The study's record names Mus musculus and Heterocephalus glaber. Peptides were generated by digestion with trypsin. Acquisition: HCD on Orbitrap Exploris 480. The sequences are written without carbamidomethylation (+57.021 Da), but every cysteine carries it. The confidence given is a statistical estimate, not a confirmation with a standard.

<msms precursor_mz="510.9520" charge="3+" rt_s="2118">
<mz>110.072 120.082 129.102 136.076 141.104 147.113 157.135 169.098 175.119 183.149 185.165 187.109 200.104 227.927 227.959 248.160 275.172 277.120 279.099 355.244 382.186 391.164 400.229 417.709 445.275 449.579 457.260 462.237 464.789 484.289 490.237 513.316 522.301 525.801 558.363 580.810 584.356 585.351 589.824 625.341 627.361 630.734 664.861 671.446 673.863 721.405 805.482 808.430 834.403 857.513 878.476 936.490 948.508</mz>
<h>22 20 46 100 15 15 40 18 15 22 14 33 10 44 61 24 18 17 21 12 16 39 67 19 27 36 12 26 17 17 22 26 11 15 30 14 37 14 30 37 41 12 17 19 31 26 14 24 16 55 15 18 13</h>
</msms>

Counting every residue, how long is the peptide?
A total of 15 residues.

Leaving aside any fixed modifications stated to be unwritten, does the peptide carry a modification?
No, nothing to report.

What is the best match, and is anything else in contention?
1) AIPAELQSHALPGAR - 99%

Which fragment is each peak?
110.072 immonium H, 157.135 a2, 175.119 y1, 400.229 y4, 449.579 y13(3+), 513.316 y5, 580.810 y11-18(2+), 584.356 y6, 589.824 y11(2+), 625.341 y12(2+), 664.861 y13-18(2+), 673.863 y13(2+), 721.405 y7, 808.430 y8, 936.490 y9